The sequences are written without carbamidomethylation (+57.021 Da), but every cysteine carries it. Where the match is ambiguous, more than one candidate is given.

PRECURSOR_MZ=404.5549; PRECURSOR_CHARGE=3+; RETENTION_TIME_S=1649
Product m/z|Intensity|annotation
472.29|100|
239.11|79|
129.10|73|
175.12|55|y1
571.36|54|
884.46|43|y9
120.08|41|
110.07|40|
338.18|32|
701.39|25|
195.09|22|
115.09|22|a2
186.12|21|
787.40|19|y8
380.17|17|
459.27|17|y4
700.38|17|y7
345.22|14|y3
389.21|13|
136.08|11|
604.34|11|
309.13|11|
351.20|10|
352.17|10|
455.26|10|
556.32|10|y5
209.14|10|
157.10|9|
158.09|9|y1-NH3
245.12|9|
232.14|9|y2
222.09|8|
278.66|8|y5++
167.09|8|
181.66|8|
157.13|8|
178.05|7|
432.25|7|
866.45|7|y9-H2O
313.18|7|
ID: AAGKPSSGPNLGR
Match probability: 0.99
Modified residues: none | Monoisotopic mass: 1210.6418 Da | Error: +0.9 ppm | Bonds covered: 8 of 12 | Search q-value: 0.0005 | From protein: Conserved protein (Rv3463, I6X7D4) | Protein positions: 5-17 | Measured neutral mass: 1210.643 Da | Termini: one end was not made by the enzyme | Residues whose order the peaks leave open: A1-K4, S7-G8

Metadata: The sample was prepared from Mycobacterium tuberculosis H37Rv. Enzyme: trypsin. Mass spectrometer: Orbitrap Eclipse.